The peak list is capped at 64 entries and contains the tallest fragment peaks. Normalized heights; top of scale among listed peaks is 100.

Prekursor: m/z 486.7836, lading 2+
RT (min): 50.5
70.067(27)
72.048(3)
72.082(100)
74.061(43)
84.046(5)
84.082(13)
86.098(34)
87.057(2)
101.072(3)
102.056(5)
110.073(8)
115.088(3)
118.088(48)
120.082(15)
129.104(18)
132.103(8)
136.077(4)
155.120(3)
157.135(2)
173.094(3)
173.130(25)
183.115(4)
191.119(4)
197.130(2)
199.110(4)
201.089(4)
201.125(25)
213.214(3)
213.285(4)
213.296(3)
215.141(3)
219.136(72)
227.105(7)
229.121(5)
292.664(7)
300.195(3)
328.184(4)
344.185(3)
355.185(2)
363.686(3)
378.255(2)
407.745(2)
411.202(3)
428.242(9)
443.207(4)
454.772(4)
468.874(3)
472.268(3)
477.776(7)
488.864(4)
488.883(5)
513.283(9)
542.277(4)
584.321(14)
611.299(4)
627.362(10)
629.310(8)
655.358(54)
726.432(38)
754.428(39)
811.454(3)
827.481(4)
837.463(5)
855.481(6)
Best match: RLNEAAVTV
How sure: near certain, 99%
Other possibilities: none in contention
Modified residues: none
Calculated monoisotopic mass: 971.5400 Da
Precursor error: +13.0 ppm
Matched intensity: 71%
Backbone bonds with an ion: 5 of 8
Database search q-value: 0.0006
From protein: Cyclin-D1-binding protein 1 (CCNDBP1, O95273)
Protein positions: 55-63
Organism: Homo sapiens
Neutral mass: 971.553 Da
Residues the ladder does not order: R1-E4
Labelled peaks: immonium V at 72.082, y2+ at 219.136, b6+ at 655.358, y1+ at 118.088, immonium T at 74.061, b7+ at 754.428, a7+ at 726.432, immonium L/I at 86.098, y2-H2O+ at 201.125, b5+ at 584.321, a6+ at 627.362, b4+ at 513.283, b8++ at 428.242, precursor-H2O++ at 477.776, b5++ at 292.664, b8+ at 855.481, immonium E-H2O at 84.046, b8-H2O+ at 837.463, immonium E at 102.056, b6++ at 328.184, internal-EA at 201.089, a8+ at 827.481, y3-H2O+ at 300.195, internal-EA-CO at 173.094, immonium N at 87.057
Further peaks fit a co-eluting peptide: FASHVSPEV (2+), giving y3+ at 344.185, b4+ at 443.207, b5+ at 542.277, b6+ at 629.310

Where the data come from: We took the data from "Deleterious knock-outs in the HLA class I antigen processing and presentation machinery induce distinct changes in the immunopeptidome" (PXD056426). Organism(s): Homo sapiens. Sample details: strain: HAP1; material: cultured cells; extract: HLA class I immunopeptides (W6/32 immunoprecipitation). Protease digestion: not performed. The instrument in this experiment was Q Exactive HF; ions were fragmented by HCD.